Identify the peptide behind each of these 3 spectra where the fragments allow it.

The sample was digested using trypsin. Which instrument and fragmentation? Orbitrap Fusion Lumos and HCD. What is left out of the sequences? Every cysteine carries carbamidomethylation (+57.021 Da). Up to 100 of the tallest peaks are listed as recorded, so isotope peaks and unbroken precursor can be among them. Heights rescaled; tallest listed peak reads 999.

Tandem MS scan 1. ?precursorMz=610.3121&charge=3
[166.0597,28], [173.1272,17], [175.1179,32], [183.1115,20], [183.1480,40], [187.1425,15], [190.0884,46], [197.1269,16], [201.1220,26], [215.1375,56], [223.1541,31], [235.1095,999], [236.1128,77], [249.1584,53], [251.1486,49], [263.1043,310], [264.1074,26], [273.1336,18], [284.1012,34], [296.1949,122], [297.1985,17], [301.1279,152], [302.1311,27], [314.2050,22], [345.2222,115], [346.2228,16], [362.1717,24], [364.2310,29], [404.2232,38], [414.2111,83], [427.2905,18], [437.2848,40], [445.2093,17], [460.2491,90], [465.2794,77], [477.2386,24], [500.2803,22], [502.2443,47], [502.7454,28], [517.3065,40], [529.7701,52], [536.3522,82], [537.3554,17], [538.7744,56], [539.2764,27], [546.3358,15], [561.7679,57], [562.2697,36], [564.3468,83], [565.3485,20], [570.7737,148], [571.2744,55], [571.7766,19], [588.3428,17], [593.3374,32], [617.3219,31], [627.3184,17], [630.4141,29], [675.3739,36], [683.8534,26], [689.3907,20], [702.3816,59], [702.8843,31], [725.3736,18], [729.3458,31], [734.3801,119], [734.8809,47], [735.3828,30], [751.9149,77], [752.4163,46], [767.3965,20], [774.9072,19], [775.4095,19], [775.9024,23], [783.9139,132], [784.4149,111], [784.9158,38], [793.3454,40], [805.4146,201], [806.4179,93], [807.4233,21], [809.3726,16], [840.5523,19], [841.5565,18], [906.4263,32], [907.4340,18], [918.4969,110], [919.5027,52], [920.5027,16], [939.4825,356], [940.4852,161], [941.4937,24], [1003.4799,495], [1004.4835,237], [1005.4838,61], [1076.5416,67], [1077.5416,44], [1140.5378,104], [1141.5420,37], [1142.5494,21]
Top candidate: M[Dioxidation]VVTLIHPIAM[Oxidation]DDGLR
Assignment confidence: 85%
Close rivals: another sequence or form (prob. 15%)
Matched peaks:
175.1179 → y1
345.2222 → y3
460.2491 → y4
793.3454 → y7
906.4263 → y8
1003.4799 → y9
502.2443 → y9^2
1140.5378 → y10
570.7737 → y10^2
627.3184 → y11^2
683.8534 → y12^2
734.3801 → y13^2
783.9139 → y14^2
263.1043 → b2
362.1717 → b3
689.3907 → b6
729.3458 → y7-CH4SO
939.4825 → y9-CH4SO
1076.5416 → y10-CH4SO
538.7744 → y10-CH4SO^2
561.7679 → y10-H2O^2
702.3816 → y13-CH4SO^2
725.3736 → y13-H2O^2
751.9149 → y14-CH4SO^2
774.9072 → y14-H2O^2
445.2093 → b4-H2O
235.1095 → a2
173.1272 → int(VT-CO)
183.1115 → int(VT-H2O)
187.1425 → int(TL-CO)
197.1269 → int(TL-H2O)
201.1220 → int(VT)
215.1375 → int(TL)
223.1541 → int(IH-CO)
251.1486 → int(IH)
296.1949 → int(VTL-H2O)
314.2050 → int(VTL)
364.2310 → int(LIH)
427.2905 → int(VTLI)
465.2794 → int(TLIH)
236.1128 → a2+i
264.1074 → b2+i
297.1985 → int(VTL-H2O)+i
346.2228 → y3+i
502.7454 → y9^2+i
539.2764 → y10-CH4SO^2+i
562.2697 → y10-H2O^2+i
571.2744 → y10^2+i
571.7766 → y10^2+2i
702.8843 → y13-CH4SO^2+i
734.8809 → y13^2+i
735.3828 → y13^2+2i
752.4163 → y14-CH4SO^2+i
775.4095 → y14-H2O^2+i
784.4149 → y14^2+i
784.9158 → y14^2+2i
907.4340 → y8+i
940.4852 → y9-CH4SO+i
941.4937 → y9-CH4SO+2i
1004.4835 → y9+i
1005.4838 → y9+2i
1077.5416 → y10-CH4SO+i
1141.5420 → y10+i
1142.5494 → y10+2i

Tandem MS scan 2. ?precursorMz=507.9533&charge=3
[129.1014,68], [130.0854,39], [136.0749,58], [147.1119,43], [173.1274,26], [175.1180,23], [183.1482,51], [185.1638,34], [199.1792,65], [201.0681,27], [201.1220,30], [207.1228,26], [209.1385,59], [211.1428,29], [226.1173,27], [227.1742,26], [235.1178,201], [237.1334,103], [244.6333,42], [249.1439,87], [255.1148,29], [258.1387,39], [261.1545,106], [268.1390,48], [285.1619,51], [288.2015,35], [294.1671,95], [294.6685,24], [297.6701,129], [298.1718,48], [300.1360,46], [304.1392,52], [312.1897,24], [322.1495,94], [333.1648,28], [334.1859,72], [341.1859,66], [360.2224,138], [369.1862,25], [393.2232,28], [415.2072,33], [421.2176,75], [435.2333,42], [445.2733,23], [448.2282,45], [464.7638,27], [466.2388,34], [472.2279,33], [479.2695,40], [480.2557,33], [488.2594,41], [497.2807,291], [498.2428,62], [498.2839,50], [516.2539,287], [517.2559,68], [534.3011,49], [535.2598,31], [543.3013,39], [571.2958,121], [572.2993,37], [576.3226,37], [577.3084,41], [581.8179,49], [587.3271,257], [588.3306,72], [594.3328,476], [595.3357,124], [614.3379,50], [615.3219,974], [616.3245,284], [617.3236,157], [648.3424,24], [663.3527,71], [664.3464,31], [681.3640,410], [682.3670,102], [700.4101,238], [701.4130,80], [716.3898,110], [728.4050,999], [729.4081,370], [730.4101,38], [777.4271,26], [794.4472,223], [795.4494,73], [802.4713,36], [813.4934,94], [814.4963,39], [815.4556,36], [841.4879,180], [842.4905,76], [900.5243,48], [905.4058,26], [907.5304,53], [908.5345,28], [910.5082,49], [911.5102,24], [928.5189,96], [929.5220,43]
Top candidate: [Glu->pyro-Glu]-ERFTVLISPHVNK
Assignment confidence: 55%
Close rivals: another sequence or form (prob. 45%)
Matched peaks:
147.1119 → y1
261.1545 → y2
360.2224 → y3
497.2807 → y4
249.1439 → y4^2
594.3328 → y5
297.6701 → y5^2
681.3640 → y6
341.1859 → y6^2
794.4472 → y7
907.5304 → y8
268.1390 → b2
415.2072 → b3
516.2539 → b4
615.3219 → b5
728.4050 → b6
841.4879 → b7
928.5189 → b8
464.7638 → b8^2
581.8179 → b10^2
129.1014 → y1-H2O
130.0854 → y1-NH3
479.2695 → y4-H2O
480.2557 → y4-NH3
577.3084 → y5-NH3
663.3527 → y6-H2O
777.4271 → y7-NH3
498.2428 → b4-H2O
910.5082 → b8-H2O
488.2594 → a4
587.3271 → a5
700.4101 → a6
813.4934 → a7
900.5243 → a8
173.1274 → int(TV-CO)
199.1792 → int(LI-CO)
201.1220 → int(TV)
207.1228 → int(PH-CO)
209.1385 → int(HV-CO)
227.1742 → int(LI)
235.1178 → int(PH)
237.1334 → int(HV)
298.1718 → int(ISP)
304.1392 → int(SPH-H2O)
322.1495 → int(SPH)
334.1859 → int(PHV)
421.2176 → int(SPHV)
435.2333 → int(ISPH)
448.2282 → int(PHVN)
498.2839 → y4+i
517.2559 → b4+i
588.3306 → a5+i
595.3357 → y5+i
616.3245 → b5+i
617.3236 → b5+2i
682.3670 → y6+i
701.4130 → a6+i
729.4081 → b6+i
730.4101 → b6+2i
795.4494 → y7+i
814.4963 → a7+i
842.4905 → b7+i
908.5345 → y8+i
911.5102 → b8-H2O+i
929.5220 → b8+i

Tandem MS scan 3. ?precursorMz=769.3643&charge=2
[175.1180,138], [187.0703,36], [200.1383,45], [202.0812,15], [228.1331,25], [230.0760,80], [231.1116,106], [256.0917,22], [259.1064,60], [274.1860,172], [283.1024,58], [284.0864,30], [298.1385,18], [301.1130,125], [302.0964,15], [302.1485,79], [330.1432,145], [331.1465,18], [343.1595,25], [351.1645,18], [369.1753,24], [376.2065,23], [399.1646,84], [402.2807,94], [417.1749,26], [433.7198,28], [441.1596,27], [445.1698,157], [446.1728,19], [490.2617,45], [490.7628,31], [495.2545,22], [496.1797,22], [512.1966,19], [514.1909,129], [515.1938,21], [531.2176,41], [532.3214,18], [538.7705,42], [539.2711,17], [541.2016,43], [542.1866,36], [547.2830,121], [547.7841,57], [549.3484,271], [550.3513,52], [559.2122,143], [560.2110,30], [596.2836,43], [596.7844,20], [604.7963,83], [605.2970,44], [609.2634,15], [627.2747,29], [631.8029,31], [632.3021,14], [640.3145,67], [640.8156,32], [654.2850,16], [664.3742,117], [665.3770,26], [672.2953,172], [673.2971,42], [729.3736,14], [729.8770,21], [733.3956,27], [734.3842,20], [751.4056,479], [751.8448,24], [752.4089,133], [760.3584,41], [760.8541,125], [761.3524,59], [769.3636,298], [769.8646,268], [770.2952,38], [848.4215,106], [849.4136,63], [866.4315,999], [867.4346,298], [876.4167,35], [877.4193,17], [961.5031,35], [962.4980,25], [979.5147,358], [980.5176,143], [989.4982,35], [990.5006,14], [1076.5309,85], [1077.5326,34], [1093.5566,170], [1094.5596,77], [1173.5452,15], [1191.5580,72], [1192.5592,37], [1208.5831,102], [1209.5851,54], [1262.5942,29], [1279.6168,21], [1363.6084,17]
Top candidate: [Glu->pyro-Glu]-EFADNLDSDFKVR
Assignment confidence: 75%
Close rivals: another sequence or form (prob. 25%)
Matched peaks:
175.1180 → y1
274.1860 → y2
402.2807 → y3
549.3484 → y4
664.3742 → y5
751.4056 → y6
376.2065 → y6^2
866.4315 → y7
433.7198 → y7^2
979.5147 → y8
490.2617 → y8^2
1093.5566 → y9
547.2830 → y9^2
1208.5831 → y10
604.7963 → y10^2
1279.6168 → y11
640.3145 → y11^2
259.1064 → b2
330.1432 → b3
445.1698 → b4
559.2122 → b5
672.2953 → b6
1363.6084 → b12
532.3214 → y4-NH3
733.3956 → y6-H2O
734.3842 → y6-NH3
848.4215 → y7-H2O
849.4136 → y7-NH3
961.5031 → y8-H2O
1076.5309 → y9-NH3
538.7705 → y9-NH3^2
1191.5580 → y10-NH3
596.2836 → y10-NH3^2
1262.5942 → y11-NH3
631.8029 → y11-NH3^2
541.2016 → b5-H2O
542.1866 → b5-NH3
654.2850 → b6-H2O
231.1116 → a2
302.1485 → a3
417.1749 → a4
531.2176 → a5
760.3584 → parent-H2O^2
760.8541 → parent-NH3^2
769.3636 → parent^2
187.0703 → int(AD)
200.1383 → int(NL-CO)
202.0812 → int(DN-CO)
228.1331 → int(NL)
230.0760 → int(DN)
301.1130 → int(ADN)
343.1595 → int(DNL)
331.1465 → b3+i
446.1728 → b4+i
490.7628 → y8^2+i
539.2711 → y9-NH3^2+i
547.7841 → y9^2+i
550.3513 → y4+i
560.2110 → b5+i
596.7844 → y10-NH3^2+i
605.2970 → y10^2+i
632.3021 → y11-NH3^2+i
640.8156 → y11^2+i
665.3770 → y5+i
673.2971 → b6+i
752.4089 → y6+i
761.3524 → parent-NH3^2+i
769.8646 → parent^2+i
867.4346 → y7+i
962.4980 → y8-H2O+i
980.5176 → y8+i
1077.5326 → y9-NH3+i
1094.5596 → y9+i
1192.5592 → y10-NH3+i
1209.5851 → y10+i